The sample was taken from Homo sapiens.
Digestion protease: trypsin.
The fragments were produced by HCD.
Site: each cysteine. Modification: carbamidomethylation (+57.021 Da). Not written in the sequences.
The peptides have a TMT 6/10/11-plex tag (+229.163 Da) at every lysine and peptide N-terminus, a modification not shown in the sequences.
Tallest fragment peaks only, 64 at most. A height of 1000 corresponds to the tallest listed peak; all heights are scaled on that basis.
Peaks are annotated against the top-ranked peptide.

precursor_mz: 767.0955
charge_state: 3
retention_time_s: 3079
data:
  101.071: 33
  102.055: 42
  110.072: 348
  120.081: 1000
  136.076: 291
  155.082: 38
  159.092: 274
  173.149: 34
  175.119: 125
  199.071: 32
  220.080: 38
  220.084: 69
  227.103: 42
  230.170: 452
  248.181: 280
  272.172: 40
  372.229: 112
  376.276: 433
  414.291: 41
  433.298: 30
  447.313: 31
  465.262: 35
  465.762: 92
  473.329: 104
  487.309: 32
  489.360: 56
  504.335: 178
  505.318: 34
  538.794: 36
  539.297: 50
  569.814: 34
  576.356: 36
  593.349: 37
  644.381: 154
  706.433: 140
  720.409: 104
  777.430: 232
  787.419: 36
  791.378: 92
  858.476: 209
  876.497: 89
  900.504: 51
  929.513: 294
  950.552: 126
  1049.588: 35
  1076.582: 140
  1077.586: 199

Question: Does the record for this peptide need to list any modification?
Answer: No, nothing to report.

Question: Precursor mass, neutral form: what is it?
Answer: Evaluating 3 × (m/z − 1.00728) gives 2298.265 Da.

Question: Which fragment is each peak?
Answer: 120.081 -> imm(F); 230.170 -> intact tag; 376.276 -> y1; 929.513 -> b7; 136.076 -> imm(Y); 777.430 -> y5; 858.476 -> b6; 504.335 -> y2; 644.381 -> b4; 1076.582 -> b8; 720.409 -> y4; 876.497 -> y6; 101.071 -> imm(Q); 487.309 -> y2-NH3

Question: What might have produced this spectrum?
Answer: VLSDVDAFIAYVGTDQK, secure

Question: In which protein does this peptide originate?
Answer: Exportin-5 (XPO5, Q9HAV4), residues 688 to 704.

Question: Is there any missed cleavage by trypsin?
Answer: Zero.